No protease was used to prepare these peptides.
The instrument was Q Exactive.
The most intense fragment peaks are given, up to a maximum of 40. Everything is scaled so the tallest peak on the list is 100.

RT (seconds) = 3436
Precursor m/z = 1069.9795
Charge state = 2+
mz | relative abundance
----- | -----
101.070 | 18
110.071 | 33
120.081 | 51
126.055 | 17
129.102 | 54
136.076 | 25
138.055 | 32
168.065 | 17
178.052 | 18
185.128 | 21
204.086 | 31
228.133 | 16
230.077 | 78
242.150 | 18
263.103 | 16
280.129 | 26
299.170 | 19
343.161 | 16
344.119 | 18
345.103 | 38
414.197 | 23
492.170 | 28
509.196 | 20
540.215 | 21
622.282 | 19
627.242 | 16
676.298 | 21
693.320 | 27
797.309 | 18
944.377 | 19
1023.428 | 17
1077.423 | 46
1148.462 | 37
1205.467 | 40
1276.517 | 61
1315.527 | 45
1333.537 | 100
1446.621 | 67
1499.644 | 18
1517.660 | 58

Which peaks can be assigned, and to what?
{"y(2)": 280.129, "y(4)": 509.196, "y(5)": 622.282, "y(6)": 693.320, "b(5)": 540.215, "b(6)": 627.242, "b(10)": 1077.423, "b(11)": 1148.462, "b(13)": 1276.517, "b(14)": 1333.537, "b(15)": 1446.621, "b(16)": 1517.660, "y(2)-NH3": 263.103, "y(4)-NH3": 492.170, "y(6)-NH3": 676.298, "b(8)-H2O": 797.309, "b(9)-H2O": 944.377, "b(14)-H2O": 1315.527, "b(16)-H2O": 1499.644, "int(IA)": 185.128, "int(LN)": 228.133, "int(ND)": 230.077, "int(AGI)": 242.150, "int(ALN)": 299.170, "int(LND)": 343.161, "int(NDN)": 344.119, "int(ALND)": 414.197, "immonium H": 110.071, "immonium F": 120.081}

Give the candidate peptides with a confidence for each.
{"NSNSHSSTFDAGAGIALNDNF": "90%"}

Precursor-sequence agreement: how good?
The theoretical value, m/z 1069.9723, yields a relative error of +6.7 ppm.

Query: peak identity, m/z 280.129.
At m/z 280.129 the ion is y(2), which denotes the last 2 residues (NF), charge 1+.

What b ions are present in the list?
b5, b6, b10, b11, b13, b14, b15 and b16.